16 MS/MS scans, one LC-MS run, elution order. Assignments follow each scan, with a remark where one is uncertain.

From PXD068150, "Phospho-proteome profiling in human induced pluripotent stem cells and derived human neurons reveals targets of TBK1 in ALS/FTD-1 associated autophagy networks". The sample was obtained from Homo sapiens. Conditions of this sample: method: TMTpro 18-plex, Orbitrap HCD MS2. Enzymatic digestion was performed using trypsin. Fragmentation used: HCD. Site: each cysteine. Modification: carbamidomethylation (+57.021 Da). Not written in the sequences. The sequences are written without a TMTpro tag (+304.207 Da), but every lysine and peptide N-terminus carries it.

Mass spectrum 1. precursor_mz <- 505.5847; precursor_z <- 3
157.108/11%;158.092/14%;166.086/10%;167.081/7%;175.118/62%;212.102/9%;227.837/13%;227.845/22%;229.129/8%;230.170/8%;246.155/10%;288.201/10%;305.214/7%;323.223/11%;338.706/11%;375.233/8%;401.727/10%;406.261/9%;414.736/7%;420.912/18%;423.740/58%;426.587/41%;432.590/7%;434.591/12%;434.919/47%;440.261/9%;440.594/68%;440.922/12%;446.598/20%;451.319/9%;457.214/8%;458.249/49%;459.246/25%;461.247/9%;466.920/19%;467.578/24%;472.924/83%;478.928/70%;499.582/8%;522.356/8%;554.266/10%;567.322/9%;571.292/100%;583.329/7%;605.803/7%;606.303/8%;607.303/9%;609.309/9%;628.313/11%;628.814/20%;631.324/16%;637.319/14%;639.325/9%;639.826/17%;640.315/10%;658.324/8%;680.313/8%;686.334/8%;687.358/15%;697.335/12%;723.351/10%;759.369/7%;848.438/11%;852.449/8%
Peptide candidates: {"TNRTS[Phospho]PNNAR": "75%", "TNRT[Phospho]SPNNAR": "20%"}
Peak labels for the first candidate: y1-H2O at 157.108, y1-NH3 at 158.092, y1 at 175.118, y2-NH3 at 229.129, y2 at 246.155, tag ion at 305.214, b3++ at 338.706, b1 at 406.261, b5-H3PO4++ at 423.740, y4-NH3 at 457.214, prec-H3PO4+++ at 472.924, prec-H2O+++ at 499.582, y5-NH3 at 554.266, y5 at 571.292, y6-H3PO4 at 640.315

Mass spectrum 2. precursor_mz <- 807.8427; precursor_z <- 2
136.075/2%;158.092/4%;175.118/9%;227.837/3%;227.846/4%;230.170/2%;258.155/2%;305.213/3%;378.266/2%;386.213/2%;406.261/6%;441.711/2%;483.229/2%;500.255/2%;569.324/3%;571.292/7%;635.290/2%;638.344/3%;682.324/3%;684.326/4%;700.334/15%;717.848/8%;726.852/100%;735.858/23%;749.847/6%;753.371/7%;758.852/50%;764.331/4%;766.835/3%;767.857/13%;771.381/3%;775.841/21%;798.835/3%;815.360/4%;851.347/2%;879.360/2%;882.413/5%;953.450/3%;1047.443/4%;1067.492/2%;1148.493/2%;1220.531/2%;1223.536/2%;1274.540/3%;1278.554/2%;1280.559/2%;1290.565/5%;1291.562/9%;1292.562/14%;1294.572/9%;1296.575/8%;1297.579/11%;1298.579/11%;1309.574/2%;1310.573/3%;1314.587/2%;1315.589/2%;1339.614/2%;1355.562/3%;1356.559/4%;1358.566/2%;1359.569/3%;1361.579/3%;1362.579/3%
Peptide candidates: {"TYS[Phospho]DEANQM[Oxidation]R": "99%"}
Molecular formula: C56[13C]7H101N16[15N]2O27PS | Backbone bonds with an ion: 6 of 9 | Residues the ladder does not order: A6-M9
Peak labels: immonium Y at 136.075, y1-NH3 at 158.092, y1 at 175.118, y2-CH4SO at 258.155, tag ion at 305.213, a1 at 378.266, y3-CH4SO at 386.213, b1 at 406.261, y4-CH4SO at 500.255, b2 at 569.324, y5-CH4SO at 571.292, y5 at 635.290, b3-H3PO4 at 638.344, y6-CH4SO at 700.334, b4-H3PO4 at 753.371, prec-H3PO4++ at 758.852, y6 at 764.331, prec-CH4SO++ at 775.841, prec-H2O++ at 798.835, y7-CH4SO at 815.360, b4 at 851.347, y7 at 879.360, b5-H3PO4 at 882.413, b6-H3PO4 at 953.450, b7-H3PO4 at 1067.492

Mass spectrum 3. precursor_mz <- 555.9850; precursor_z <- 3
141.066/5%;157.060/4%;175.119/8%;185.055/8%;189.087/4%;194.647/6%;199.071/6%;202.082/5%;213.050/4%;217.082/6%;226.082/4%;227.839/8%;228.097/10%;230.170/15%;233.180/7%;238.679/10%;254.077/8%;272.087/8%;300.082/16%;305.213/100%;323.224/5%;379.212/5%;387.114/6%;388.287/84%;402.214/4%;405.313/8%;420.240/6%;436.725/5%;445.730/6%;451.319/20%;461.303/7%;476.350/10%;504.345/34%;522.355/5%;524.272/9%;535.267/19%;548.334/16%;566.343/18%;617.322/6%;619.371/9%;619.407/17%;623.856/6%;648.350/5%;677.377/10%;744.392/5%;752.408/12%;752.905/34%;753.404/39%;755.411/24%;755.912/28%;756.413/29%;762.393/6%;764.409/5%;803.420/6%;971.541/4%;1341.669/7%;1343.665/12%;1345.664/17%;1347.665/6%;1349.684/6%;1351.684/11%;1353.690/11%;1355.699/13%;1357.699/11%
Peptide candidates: {"DDLNERPAK": "90%"}
Molecular formula: C59[13C]14H122N16[15N]4O23 | Backbone bonds with an ion: 7 of 8 | Residues the ladder does not order: E5-R6
Peak labels: tag ion at 305.213, b1 at 420.240, y1 at 451.319, y2-H2O at 504.345, y2 at 522.355, b6++ at 524.272, b2 at 535.267, y7++ at 566.343, y3 at 619.407, y8++ at 623.856, b3 at 648.350, b4 at 762.393

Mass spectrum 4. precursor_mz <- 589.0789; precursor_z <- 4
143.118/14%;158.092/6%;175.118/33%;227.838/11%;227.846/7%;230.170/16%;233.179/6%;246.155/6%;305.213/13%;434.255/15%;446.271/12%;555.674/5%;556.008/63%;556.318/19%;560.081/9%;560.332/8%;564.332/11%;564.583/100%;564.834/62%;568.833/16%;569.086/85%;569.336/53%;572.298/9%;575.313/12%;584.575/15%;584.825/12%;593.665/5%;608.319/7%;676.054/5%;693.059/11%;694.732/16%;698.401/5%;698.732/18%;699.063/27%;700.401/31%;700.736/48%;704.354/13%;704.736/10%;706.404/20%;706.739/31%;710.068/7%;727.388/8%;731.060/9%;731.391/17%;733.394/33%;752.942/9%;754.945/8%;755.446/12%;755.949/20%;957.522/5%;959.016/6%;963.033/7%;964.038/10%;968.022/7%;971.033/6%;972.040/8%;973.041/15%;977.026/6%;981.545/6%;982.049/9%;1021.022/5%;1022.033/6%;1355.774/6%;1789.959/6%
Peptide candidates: {"ESS[Phospho]PKKEETVAR": "80%", "ES[Phospho]SPKKEETVAR": "20%"}
Peak labels for the first candidate: y1-NH3 at 158.092, y1 at 175.118, y2 at 246.155, tag ion at 305.213, b1 at 434.255, y4 at 446.271, y9+++ at 556.008, b5-H3PO4++ at 560.332, prec-H3PO4++++ at 564.583, prec-H3PO4++++ 13C at 564.834, y7++ at 568.833, y5 at 575.313, prec-H2O++++ at 584.575, prec-NH3++++ at 584.825, b7+++ at 593.665, y6 at 704.354

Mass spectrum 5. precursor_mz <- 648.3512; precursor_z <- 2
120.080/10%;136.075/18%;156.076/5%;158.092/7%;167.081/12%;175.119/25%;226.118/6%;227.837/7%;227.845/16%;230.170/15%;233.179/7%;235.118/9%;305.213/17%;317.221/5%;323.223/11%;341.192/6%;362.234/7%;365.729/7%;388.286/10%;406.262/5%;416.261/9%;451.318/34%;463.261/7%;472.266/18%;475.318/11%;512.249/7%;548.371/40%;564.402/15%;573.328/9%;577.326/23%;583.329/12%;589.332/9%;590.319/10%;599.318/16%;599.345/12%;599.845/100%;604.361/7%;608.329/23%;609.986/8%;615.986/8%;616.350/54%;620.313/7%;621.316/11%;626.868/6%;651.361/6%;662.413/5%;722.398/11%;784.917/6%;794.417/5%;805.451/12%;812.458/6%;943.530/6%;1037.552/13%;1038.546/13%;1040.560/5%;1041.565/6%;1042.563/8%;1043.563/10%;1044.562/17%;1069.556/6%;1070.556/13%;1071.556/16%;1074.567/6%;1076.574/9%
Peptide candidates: {"GLEIEM[Oxidation]QR": "90%"}
Molecular formula: C48[13C]7H95N13[15N]2O18S | Backbone bonds with an ion: 4 of 7 | Residues the ladder does not order: I4-Q7
Peak labels: y1-NH3 at 158.092, y1 at 175.119, tag ion at 305.213, b1 at 362.234, b2 at 475.318, b3 at 604.361, prec-CH4SO++ at 616.350

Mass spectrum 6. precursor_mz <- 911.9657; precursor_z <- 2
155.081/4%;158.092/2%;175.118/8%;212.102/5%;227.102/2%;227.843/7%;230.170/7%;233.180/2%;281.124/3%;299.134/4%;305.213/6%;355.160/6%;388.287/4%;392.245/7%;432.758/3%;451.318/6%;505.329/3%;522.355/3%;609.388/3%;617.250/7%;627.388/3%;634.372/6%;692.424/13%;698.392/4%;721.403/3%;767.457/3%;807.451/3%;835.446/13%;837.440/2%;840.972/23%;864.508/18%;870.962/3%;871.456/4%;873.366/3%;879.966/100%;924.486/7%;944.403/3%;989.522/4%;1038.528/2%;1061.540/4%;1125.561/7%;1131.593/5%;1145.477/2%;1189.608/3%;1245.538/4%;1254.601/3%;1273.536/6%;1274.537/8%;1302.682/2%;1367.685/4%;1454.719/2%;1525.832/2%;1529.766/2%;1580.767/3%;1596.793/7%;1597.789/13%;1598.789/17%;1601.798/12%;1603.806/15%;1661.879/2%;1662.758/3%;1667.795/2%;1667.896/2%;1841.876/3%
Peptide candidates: {"SLESNPEQLQAM[Oxidation]R": "90%"}
Molecular formula: C69[13C]7H128N20[15N]2O27S | Backbone bonds with an ion: 9 of 12 | Residues the ladder does not order: P6-E7, Q10-M12
Peak labels: y1-NH3 at 158.092, y1 at 175.118, tag ion at 305.213, b1 at 392.245, b2 at 505.329, b3 at 634.372, y6-CH4SO at 698.392, b4 at 721.403, a5 at 807.451, b5 at 835.446, prec-CH4SO++ at 879.966, y8-CH4SO at 924.486, y9-CH4SO at 1038.528, b7 at 1061.540, y10-CH4SO at 1125.561, b8 at 1189.608, y11-CH4SO at 1254.601, b9 at 1302.682, y12-CH4SO at 1367.685

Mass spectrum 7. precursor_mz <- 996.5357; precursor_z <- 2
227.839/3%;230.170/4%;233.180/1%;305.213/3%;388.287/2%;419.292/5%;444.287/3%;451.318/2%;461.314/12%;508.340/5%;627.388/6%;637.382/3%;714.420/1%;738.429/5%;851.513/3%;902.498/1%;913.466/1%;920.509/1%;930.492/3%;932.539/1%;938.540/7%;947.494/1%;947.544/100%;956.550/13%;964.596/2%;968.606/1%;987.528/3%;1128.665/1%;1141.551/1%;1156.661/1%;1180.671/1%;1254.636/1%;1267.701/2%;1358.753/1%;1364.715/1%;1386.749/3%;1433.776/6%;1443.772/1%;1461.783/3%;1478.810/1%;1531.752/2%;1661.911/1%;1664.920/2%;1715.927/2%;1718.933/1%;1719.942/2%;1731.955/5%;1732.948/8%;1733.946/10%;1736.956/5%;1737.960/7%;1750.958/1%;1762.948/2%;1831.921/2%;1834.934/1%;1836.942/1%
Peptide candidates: {"RPS[Phospho]SSEIITEGK": "95%"}
Molecular formula: C70[13C]14H145N18[15N]4O30P | Backbone bonds with an ion: 9 of 11 | Residues the ladder does not order: P2-S3, S5-E6
Peak labels: tag ion at 305.213, y1 at 451.318, b1 at 461.314, y2 at 508.340, b3-H3PO4 at 627.388, y3 at 637.382, b4-H3PO4 at 714.420, y4 at 738.429, y5 at 851.513, b6-H3PO4 at 930.492, prec-H3PO4++ at 947.544, y6 at 964.596, prec-H2O++ at 987.528, b7 at 1141.551, b8-H3PO4 at 1156.661, y8 at 1180.671, b8 at 1254.636, y9 at 1267.701, b10-H3PO4 at 1386.749, y11-H3PO4 at 1433.776, b11-H3PO4 at 1443.772, y11 at 1531.752

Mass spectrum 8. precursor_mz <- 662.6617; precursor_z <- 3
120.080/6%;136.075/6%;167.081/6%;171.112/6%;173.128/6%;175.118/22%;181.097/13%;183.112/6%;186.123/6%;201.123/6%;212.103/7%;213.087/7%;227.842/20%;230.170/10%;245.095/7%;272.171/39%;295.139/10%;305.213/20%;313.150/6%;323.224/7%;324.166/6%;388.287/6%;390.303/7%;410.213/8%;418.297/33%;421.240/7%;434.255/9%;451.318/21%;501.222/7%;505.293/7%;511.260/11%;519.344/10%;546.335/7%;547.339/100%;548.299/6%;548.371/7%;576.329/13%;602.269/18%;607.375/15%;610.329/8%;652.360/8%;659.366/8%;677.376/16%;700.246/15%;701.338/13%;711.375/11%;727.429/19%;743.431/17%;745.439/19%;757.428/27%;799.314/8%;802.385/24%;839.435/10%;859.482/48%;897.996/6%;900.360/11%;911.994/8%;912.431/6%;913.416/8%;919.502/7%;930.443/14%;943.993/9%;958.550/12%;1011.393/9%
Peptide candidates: {"LEPTNVQTVTCS[Phospho]PR": "99%"}
Molecular formula: C74[13C]7H138N21[15N]2O30PS | Backbone bonds with an ion: 10 of 13 | Residues the ladder does not order: P3-T4, T10-S12
Peak labels: int. TV-CO at 173.128, y1 at 175.118, int. TV-H2O at 183.112, int. TV at 201.123, y2 at 272.171, int. PTN-H2O at 295.139, tag ion at 305.213, int. PTN at 313.150, a1 at 390.303, b1 at 418.297, y4-H3PO4 at 501.222, a2 at 519.344, b2 at 547.339, y5-H3PO4 at 602.269, y5 at 700.246, y6-H3PO4 at 701.338, b4-H2O at 727.429, b4 at 745.439, y6 at 799.314, y7-H3PO4 at 802.385, b5 at 859.482, y7 at 900.360, y8-H3PO4 at 930.443, b6 at 958.550, y8-NH3 at 1011.393

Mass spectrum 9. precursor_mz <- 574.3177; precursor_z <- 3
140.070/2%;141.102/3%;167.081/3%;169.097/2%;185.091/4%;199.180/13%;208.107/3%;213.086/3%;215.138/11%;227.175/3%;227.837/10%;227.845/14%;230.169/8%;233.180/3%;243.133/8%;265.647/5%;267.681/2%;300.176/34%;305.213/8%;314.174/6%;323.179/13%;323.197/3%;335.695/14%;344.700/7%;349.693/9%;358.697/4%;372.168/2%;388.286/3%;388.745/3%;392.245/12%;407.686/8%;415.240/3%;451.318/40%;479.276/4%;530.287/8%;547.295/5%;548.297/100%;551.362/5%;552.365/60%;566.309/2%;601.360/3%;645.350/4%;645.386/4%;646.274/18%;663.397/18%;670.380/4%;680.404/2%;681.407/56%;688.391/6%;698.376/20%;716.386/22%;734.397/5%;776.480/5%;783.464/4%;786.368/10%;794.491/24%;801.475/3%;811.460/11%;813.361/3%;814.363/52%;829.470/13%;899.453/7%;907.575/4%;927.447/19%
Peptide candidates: {"SSS[Phospho]PALIETK": "95%"}
Molecular formula: C60[13C]14H128N13[15N]4O26P | Backbone bonds with an ion: 8 of 9 | Residues the ladder does not order: P4-A5
Peak labels: int. PA-CO at 141.102, int. PA at 169.097, int. LI-CO at 199.180, int. IE-CO at 215.138, int. LI at 227.175, int. IE at 243.133, y2-H2O++ at 267.681, tag ion at 305.213, y4-H2O++ at 388.745, b1 at 392.245, y1 at 451.318, b2 at 479.276, b3-H3PO4 at 548.297, y2 at 552.365, b4-H3PO4 at 645.350, b3 at 646.274, y3-H2O at 663.397, y3 at 681.407, b5-H3PO4 at 716.386, y4-H2O at 776.480, a5 at 786.368, y4 at 794.491, b5 at 814.363, b6-H3PO4 at 829.470, a6 at 899.453, y5 at 907.575, b6 at 927.447

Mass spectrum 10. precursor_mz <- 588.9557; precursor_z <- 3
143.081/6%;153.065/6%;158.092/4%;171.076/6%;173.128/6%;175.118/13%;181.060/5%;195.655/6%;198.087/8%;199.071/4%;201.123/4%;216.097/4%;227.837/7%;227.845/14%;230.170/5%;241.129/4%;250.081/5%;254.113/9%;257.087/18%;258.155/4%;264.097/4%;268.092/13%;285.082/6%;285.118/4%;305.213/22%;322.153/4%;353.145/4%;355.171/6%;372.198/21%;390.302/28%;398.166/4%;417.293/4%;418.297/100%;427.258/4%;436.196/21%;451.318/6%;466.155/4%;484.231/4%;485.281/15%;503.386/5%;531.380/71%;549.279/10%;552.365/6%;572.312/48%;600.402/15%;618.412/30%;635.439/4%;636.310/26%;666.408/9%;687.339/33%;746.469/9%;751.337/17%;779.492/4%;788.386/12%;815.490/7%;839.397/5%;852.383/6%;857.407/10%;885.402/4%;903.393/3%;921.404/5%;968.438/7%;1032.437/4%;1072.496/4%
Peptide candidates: {"ILSQS[Phospho]TDSLNM[Oxidation]R": "98%"}
Molecular formula: C63[13C]7H123N18[15N]2O28PS | Backbone bonds with an ion: 11 of 11 | Residues the ladder does not order: none
Peak labels: y2-NH3++ at 153.065, y1-NH3 at 158.092, int. LS-CO at 173.128, y1 at 175.118, int. SQ-H2O at 198.087, int. LS at 201.123, int. SQ at 216.097, y2-CH4SO at 258.155, tag ion at 305.213, y2 at 322.153, y3-CH4SO at 372.198, a1 at 390.302, b1 at 418.297, y3 at 436.196, y4-CH4SO at 485.281, a2 at 503.386, b2 at 531.380, y4 at 549.279, y5-CH4SO at 572.312, b3-H2O at 600.402, b3 at 618.412, y5 at 636.310, y6-CH4SO at 687.339, b4 at 746.469, y6 at 751.337, y7-CH4SO at 788.386, b5-H3PO4 at 815.490, y7 at 852.383, y8-H3PO4 at 921.404

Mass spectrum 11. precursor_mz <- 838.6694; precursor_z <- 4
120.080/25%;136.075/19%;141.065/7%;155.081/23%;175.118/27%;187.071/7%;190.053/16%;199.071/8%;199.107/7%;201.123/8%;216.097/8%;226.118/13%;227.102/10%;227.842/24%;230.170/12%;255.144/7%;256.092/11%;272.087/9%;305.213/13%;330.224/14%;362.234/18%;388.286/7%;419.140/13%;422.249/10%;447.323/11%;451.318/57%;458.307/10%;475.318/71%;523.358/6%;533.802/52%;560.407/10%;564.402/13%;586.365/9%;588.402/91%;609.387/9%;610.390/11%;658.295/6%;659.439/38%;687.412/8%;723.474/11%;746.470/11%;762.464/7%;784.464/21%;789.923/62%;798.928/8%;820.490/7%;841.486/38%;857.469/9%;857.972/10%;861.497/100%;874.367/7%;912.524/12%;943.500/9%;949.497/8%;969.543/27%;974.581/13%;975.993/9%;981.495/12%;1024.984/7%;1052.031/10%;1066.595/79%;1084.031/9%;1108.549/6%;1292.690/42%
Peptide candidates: {"GLLASDLNTDGDM[Oxidation]RVT[Phospho]PEPGAGPTQGLLR": "60%", "GLLASDLNT[Phospho]DGDM[Oxidation]RVTPEPGAGPTQGLLR": "35%"}
Peak labels for the first candidate: int. PG at 155.081, y1 at 175.118, int. PT at 199.107, int. NT at 216.097, int. PGA at 226.118, int. PE at 227.102, tag ion at 305.213, b1 at 362.234, a2 at 447.323, y4 at 458.307, b2 at 475.318, y11++ at 533.802, a3 at 560.407, y5 at 586.365, b3 at 588.402, b4 at 659.439, y6 at 687.412, b5 at 746.470, y7 at 784.464, y8 at 841.486, b6 at 861.497, y9 at 912.524, y10 at 969.543, b7 at 974.581, b16-H3PO4++ at 981.495, y11 at 1066.595, y13 at 1292.690

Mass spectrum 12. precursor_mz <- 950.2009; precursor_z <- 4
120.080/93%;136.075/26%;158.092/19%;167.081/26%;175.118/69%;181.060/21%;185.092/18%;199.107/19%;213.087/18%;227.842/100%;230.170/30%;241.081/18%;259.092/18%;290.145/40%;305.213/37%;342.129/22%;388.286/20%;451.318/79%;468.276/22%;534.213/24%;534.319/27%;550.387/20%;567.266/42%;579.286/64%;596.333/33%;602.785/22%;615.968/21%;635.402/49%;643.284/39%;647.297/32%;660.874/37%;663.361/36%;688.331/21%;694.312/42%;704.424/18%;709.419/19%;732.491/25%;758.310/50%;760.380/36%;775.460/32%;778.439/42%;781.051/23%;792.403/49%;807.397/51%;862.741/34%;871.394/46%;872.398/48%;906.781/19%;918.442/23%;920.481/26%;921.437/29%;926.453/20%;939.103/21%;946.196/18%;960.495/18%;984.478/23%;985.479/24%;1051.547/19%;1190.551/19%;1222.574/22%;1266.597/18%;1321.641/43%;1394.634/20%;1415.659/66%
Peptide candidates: {"RPSQGPPARS[Phospho]PSQDFSFIEDTEILDSAM[Oxidation]YR": "50%", "RPS[Phospho]QGPPARSPSQDFSFIEDTEILDSAM[Oxidation]YR": "5%"}
Peak labels for the first candidate: immonium F at 120.080, immonium Y at 136.075, y1-NH3 at 158.092, y1 at 175.118, tag ion at 305.213, y5-CH4SO at 579.286, b14+++ at 615.968, y5 at 643.284, b10-H3PO4++ at 660.874, y6-CH4SO at 694.312, y6 at 758.310, y7-CH4SO at 807.397, y7 at 871.394, y7 13C at 872.398, y8-CH4SO at 920.481, y8 at 984.478, y8 13C at 985.479, prec+++ at 1266.597, y12-CH4SO at 1394.634

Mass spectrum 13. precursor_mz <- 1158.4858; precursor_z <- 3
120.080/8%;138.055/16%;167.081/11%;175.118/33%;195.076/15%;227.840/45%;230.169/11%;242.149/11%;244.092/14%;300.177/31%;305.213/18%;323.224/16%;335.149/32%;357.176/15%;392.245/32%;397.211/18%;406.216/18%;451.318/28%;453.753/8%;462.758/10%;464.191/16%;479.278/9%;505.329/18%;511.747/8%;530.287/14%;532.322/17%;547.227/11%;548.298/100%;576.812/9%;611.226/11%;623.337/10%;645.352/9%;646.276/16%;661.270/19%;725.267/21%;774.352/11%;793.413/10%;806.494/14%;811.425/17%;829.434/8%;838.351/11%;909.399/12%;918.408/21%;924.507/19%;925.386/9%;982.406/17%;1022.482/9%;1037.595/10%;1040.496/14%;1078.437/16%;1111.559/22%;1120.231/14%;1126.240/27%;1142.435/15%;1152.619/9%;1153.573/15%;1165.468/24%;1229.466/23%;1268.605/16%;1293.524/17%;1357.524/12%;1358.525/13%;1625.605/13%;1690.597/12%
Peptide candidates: {"SSS[Phospho]PPSLLDQLQM[Oxidation]GCDGASCGSLNM[Oxidation]ECR": "98%"}
Molecular formula: C127[13C]7H223N38[15N]2O55PS5 | Backbone bonds with an ion: 17 of 27 | Residues the ladder does not order: P4-L7, Q10-D16, G17-A18
Peak labels: y1 at 175.118, int. DGA at 244.092, tag ion at 305.213, y2 at 335.149, int. LDQ at 357.176, b1 at 392.245, y3 at 464.191, b2 at 479.278, y4-CH4SO at 547.227, b3-H3PO4 at 548.298, y4 at 611.226, int. PPSLLD at 623.337, b4-H3PO4 at 645.352, b3 at 646.276, y5-CH4SO at 661.270, y5 at 725.267, y6-CH4SO at 774.352, b6-H3PO4 at 829.434, y6 at 838.351, b6-H2O at 909.399, y8-CH4SO at 918.408, y7 at 925.386, y8 at 982.406, b7-H2O at 1022.482, b7 at 1040.496, y9-CH4SO at 1078.437, y9 at 1142.435, b8 at 1153.573, y10-CH4SO at 1165.468, y10 at 1229.466, b9 at 1268.605, y12-CH4SO at 1293.524, y12 at 1357.524, y12 13C at 1358.525, y15-CH4SO at 1625.605

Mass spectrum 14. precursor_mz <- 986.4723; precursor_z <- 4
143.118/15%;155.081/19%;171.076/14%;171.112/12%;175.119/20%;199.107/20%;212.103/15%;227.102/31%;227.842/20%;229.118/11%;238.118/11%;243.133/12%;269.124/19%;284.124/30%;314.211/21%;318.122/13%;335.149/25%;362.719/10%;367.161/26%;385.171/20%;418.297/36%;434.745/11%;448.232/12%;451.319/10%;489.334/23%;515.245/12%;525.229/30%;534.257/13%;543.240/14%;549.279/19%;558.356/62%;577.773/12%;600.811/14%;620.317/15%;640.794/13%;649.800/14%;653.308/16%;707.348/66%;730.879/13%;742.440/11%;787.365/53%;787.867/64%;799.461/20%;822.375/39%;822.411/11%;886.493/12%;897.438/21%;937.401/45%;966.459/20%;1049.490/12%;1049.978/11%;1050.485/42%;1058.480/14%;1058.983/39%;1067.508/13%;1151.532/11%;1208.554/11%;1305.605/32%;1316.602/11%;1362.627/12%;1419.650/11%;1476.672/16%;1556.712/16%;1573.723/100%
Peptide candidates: {"LAS[Phospho]PSGSTSSGLEVVAPEGTSAPGGGPGTLDDSATICR": "99%"}
Molecular formula: C154[13C]7H266N43[15N]2O65PS | Backbone bonds with an ion: 21 of 37 | Residues the ladder does not order: S3-G6, S7-G11, L12-A16, P17-A22
Peak labels: int. GL-CO at 143.118, int. PG at 155.081, int. GL at 171.112, y1 at 175.119, int. PE-CO at 199.107, int. PGG at 212.103, int. PE at 227.102, int. EV at 229.118, int. LE at 243.133, int. PGGG at 269.124, int. PEG at 284.124, y2-NH3 at 318.122, y2 at 335.149, int. PEGT at 385.171, b1 at 418.297, y3 at 448.232, b2 at 489.334, int. PEGTSA at 543.240, y4 at 549.279, b3-H3PO4 at 558.356, y5 at 620.317, y12++ at 653.308, y6 at 707.348, b5-H3PO4 at 742.440, y16++ at 787.365, y16++ 13C at 787.867, b6-H3PO4 at 799.461, y7 at 822.375, b5-H2O at 822.411, b7-H3PO4 at 886.493, b6 at 897.438, y8 at 937.401, b7-H2O at 966.459, y22-NH3++ at 1049.978, y9 at 1050.485, y22++ at 1058.480, b8-H2O at 1067.508, y10 at 1151.532, y11 at 1208.554, y12 at 1305.605, b11 at 1316.602, y13 at 1362.627, y14 at 1419.650, y15 at 1476.672, y16 at 1573.723

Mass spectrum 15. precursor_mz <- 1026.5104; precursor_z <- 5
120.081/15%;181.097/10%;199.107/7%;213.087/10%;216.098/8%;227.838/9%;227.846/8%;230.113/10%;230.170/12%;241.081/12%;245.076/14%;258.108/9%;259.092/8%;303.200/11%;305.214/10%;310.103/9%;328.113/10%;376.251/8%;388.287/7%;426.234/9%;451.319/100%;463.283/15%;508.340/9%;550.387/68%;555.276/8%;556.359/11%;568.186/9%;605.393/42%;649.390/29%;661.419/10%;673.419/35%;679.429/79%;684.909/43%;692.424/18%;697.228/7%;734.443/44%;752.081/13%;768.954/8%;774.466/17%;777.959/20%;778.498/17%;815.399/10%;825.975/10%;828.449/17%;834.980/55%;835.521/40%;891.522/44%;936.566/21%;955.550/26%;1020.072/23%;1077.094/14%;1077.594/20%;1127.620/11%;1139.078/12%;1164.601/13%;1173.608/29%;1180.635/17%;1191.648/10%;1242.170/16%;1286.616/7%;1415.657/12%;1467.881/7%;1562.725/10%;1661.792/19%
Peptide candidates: {"FKVQGEAVSNIQENTQTPTVQEES[Phospho]EEEEVDETGVEVK": "60%", "FKVQGEAVSNIQENTQTPT[Phospho]VQEESEEEEVDETGVEVK": "25%", "FKVQGEAVSNIQENTQT[Phospho]PTVQEESEEEEVDETGVEVK": "10%"}
Peak labels for the first candidate: immonium F at 120.081, int. TP-H2O at 181.097, int. TP at 199.107, int. NT at 216.098, int. TQ at 230.113, int. EE-H2O at 241.081, int. DE at 245.076, int. QE at 258.108, int. EE at 259.092, tag ion at 305.214, int. PTVQ at 426.234, y1 at 451.319, y2 at 550.387, int. PTVQE at 555.276, b4++ at 556.359, b6++ at 649.390, y3-H2O at 661.419, y3 at 679.429, b7++ at 684.909, b8++ at 734.443, b9-H2O++ at 768.954, b9++ at 777.959, y4 at 778.498, b10-H2O++ at 825.975, b10++ at 834.980, y5 at 835.521, b11++ at 891.522, y6 at 936.566, b12++ at 955.550, b13++ at 1020.072, b14++ at 1077.094, b14++ 13C at 1077.594, b15++ at 1127.620, y8 at 1180.635, b16++ at 1191.648, b17++ at 1242.170, b8 at 1467.881

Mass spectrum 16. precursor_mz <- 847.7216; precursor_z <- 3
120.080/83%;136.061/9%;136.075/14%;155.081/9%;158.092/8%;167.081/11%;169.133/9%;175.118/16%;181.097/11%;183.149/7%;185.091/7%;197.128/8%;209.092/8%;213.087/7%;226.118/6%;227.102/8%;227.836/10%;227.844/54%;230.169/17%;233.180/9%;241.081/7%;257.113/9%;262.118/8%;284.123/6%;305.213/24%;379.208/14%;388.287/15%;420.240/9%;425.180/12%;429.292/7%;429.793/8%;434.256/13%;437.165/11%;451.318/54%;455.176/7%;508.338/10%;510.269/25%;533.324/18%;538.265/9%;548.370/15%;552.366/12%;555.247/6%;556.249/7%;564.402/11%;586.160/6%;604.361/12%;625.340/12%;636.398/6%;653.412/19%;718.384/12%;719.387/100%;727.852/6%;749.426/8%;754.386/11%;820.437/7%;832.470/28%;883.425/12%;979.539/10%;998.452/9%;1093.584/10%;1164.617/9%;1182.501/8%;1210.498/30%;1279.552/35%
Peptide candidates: {"EVADIFNAPS[Phospho]DDEEFVGFR": "99%"}
Molecular formula: C104[13C]7H163N24[15N]2O40P | Backbone bonds with an ion: 14 of 18 | Residues the ladder does not order: P9-D11, F15-V16, G17-F18
Peak labels: immonium F at 120.080, y1-NH3 at 158.092, y1 at 175.118, int. FN at 262.118, tag ion at 305.213, y3 at 379.208, b1 at 434.256, b2 at 533.324, b3 at 604.361, y5 at 625.340, b4 at 719.387, y6 at 754.386, b5 at 832.470, y7 at 883.425, b6 at 979.539, y8 at 998.452, b7 at 1093.584, b8 at 1164.617, y10-H3PO4 at 1182.501, y11-H3PO4 at 1279.552